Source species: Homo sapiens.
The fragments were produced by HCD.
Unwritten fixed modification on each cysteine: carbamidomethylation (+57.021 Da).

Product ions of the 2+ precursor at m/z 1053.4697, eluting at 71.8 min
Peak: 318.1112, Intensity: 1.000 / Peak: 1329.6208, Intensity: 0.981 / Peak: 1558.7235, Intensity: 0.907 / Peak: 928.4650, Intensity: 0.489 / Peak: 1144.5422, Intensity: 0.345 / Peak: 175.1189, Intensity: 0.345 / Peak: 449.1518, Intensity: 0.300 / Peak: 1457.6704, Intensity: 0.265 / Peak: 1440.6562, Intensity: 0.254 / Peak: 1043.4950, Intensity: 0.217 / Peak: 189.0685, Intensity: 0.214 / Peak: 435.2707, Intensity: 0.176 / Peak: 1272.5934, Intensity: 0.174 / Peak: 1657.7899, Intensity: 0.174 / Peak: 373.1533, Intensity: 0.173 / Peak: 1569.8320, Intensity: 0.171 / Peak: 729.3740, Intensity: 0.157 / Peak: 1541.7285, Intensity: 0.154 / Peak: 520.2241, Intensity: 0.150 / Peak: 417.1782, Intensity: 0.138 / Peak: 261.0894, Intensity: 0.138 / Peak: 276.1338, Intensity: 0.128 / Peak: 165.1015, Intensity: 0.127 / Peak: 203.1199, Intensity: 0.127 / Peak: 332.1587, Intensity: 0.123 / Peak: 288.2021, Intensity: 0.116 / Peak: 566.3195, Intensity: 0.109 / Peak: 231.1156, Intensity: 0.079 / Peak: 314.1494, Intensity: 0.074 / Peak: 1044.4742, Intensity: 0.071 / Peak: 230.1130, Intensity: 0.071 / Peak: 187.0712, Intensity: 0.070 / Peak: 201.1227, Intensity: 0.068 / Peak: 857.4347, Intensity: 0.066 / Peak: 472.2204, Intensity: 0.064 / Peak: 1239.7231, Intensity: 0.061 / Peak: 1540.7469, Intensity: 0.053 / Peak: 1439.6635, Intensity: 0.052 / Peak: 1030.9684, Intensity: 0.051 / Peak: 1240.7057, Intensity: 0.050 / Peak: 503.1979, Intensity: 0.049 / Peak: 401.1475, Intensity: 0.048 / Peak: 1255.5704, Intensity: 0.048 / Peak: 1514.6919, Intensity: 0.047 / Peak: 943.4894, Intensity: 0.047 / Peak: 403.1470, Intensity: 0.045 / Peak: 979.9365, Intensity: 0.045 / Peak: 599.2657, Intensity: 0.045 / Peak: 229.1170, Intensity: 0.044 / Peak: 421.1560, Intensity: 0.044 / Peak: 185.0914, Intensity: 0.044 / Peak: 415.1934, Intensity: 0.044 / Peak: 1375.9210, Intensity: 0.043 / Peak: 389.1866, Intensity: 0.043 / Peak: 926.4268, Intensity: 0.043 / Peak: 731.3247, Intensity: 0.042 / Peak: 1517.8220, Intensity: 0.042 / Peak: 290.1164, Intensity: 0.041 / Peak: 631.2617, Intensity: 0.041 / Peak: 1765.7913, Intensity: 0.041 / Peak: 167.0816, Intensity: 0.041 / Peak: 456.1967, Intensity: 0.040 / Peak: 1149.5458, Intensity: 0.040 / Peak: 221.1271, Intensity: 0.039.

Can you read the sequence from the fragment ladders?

With a charge of 2+, the precursor at m/z 1053.4697 amounts to 2104.925 Da as a neutral molecule.

The y series is read from the C-terminus and starts from water plus a proton (19.018):
y1 175.1189: +156.1011 = R
y2 288.2021: +113.0832 = L/I
y3 435.2707: +147.0686 = F
y5 729.3740: +294.1033 = a gap that could be F + M(+15.99), or M + Y
y6 857.4347: +128.0607 = Q
y7 928.4650: +71.0303 = A
y8 1043.4950: +115.0300 = D
y9 1144.5422: +101.0472 = T
y10 1272.5934: +128.0512 = Q
y11 1329.6208: +57.0274 = G
y12 1457.6704: +128.0496 = Q
y13 1558.7235: +101.0531 = T
y14 1657.7899: +99.0664 = V
From the final y ion to the whole peptide (MH+): 448.14 = an unread stretch

The b ions, taken from the N-terminus, build up from a proton (1.007):
b2 189.0685: +188.0612 = a gap that could be G + M, or S + T
b3 318.1112: +129.0427 = E
b4 449.1518: +131.0406 = M

Combined: [188.0612]EMVTQGQTDAQ[294.1033]FLR. These steps give only the mass of each gap. Leu and Ile weigh the same, so both are written L.

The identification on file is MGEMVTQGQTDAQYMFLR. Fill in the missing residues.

188.0612: MG, 188.062 by calculation
294.1033: YM, 294.104 by calculation
The peptide's calculated mass is 2104.938 Da.

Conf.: 0.99
Identified fragments:
175.1189	y1
288.2021	y2
435.2707	y3
729.3740	y5
857.4347	y6
928.4650	y7
1043.4950	y8
1144.5422	y9
1272.5934	y10
1329.6208	y11
1457.6704	y12
1558.7235	y13
1657.7899	y14
189.0685	b2
318.1112	b3
449.1518	b4
1255.5704	y10-NH3
1439.6635	y12-H2O
1440.6562	y12-NH3
631.2617	b6-H2O
290.1164	a3
421.1560	a4
1044.4742	parent-H2O 2+
187.0712	int(GE)
201.1227	int(VT)
203.1199	int(MV-CO)
230.1130	int(TQ)
231.1156	int(MV)
261.0894	int(EM)
415.1934	int(TQGQ)
417.1782	int(GEMV)